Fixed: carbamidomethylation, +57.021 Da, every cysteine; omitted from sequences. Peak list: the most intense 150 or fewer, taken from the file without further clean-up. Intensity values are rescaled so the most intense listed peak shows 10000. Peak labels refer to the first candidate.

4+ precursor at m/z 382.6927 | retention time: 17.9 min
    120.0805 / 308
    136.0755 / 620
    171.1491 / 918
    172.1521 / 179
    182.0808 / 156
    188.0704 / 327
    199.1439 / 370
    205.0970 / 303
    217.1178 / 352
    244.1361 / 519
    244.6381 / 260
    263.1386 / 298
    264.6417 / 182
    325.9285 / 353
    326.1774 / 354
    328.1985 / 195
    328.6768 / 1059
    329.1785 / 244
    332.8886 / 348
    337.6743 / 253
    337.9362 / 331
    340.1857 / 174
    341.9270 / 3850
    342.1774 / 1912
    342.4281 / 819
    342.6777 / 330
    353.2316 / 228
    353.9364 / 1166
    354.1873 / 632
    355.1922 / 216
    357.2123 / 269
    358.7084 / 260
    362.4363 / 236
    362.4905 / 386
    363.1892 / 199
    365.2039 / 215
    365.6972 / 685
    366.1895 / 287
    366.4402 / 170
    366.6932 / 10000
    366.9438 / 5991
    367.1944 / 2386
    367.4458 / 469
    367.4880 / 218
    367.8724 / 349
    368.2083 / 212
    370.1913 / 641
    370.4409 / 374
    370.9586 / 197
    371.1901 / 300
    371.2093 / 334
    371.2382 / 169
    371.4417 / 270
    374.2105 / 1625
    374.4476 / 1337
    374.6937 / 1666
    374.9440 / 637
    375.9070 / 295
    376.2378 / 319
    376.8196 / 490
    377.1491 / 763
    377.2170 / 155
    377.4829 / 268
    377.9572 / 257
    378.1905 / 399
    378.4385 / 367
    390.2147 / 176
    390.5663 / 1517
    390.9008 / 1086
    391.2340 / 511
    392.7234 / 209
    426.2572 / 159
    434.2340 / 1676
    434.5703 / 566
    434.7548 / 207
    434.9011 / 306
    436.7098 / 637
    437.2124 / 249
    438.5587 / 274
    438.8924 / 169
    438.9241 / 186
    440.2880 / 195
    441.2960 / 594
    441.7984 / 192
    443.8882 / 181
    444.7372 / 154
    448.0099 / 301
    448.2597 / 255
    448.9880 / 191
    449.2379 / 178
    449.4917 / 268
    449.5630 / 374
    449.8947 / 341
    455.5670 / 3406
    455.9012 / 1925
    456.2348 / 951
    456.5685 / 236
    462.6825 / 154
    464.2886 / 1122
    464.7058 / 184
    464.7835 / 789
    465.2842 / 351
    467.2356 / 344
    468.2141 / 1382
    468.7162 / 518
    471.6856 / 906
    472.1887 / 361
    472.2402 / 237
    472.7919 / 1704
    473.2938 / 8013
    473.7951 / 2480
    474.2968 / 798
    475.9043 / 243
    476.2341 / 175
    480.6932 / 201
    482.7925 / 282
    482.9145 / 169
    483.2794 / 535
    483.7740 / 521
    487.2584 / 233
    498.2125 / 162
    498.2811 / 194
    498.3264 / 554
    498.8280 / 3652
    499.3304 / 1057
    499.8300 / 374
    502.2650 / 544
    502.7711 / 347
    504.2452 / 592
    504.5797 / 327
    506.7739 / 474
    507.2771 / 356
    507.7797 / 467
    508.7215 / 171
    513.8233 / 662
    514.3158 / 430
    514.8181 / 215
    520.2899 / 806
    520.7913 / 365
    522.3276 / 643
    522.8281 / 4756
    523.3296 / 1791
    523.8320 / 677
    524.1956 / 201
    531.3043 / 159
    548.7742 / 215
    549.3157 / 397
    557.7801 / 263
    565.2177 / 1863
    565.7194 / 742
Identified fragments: no ion series assigned
Candidates, best first: no confident match

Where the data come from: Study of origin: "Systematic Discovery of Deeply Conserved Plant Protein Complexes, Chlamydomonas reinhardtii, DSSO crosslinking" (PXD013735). Species sampled: Chlamydomonas reinhardtii. Conditions of this sample: run type: fraction series; strain: UTEX 90; material: whole-cell native extract; treatment: DSSO crosslinking (0.5 mM, 1 hour); extract: size exclusion chromatography fraction of native extract; fraction: SEC fraction 19. Proteins were digested with chymotrypsin. Precursors were fragmented using CID; instrument: Orbitrap Fusion Lumos.